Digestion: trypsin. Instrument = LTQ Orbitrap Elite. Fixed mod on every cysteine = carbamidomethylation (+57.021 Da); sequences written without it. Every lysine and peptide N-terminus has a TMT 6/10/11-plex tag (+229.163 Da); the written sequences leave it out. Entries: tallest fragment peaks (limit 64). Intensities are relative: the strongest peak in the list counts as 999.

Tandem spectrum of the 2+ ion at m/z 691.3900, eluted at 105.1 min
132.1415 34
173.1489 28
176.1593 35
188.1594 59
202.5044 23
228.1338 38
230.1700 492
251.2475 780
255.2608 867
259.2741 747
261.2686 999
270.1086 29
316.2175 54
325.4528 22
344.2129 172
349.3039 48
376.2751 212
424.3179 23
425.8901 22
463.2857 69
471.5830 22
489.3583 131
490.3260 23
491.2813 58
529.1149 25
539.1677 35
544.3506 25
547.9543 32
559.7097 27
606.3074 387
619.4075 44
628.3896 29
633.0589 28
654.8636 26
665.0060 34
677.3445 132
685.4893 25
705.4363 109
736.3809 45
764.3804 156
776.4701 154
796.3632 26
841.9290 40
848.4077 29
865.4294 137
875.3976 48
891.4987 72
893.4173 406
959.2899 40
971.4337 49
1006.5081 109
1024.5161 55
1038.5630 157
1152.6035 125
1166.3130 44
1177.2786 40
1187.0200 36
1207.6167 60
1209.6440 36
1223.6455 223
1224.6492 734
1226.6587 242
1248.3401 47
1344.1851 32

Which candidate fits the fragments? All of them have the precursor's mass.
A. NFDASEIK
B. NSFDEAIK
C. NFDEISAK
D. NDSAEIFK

A; NFDASEIK.

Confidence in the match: 99%
Fragment annotation: tag ion at 230.1700, a(1)+ at 316.2175, b(1)+ at 344.2129, y(1)+ at 376.2751, a(2)+ at 463.2857, y(2)+ at 489.3583, b(2)+ at 491.2813, b(3)+ at 606.3074, b(4)+ at 677.3445, y(4)+ at 705.4363, a(5)+ at 736.3809, b(5)+ at 764.3804, y(5)+ at 776.4701, a(6)+ at 865.4294, y(6)+ at 891.4987, b(6)+ at 893.4173, b(7)+ at 1006.5081, y(7)+ at 1038.5630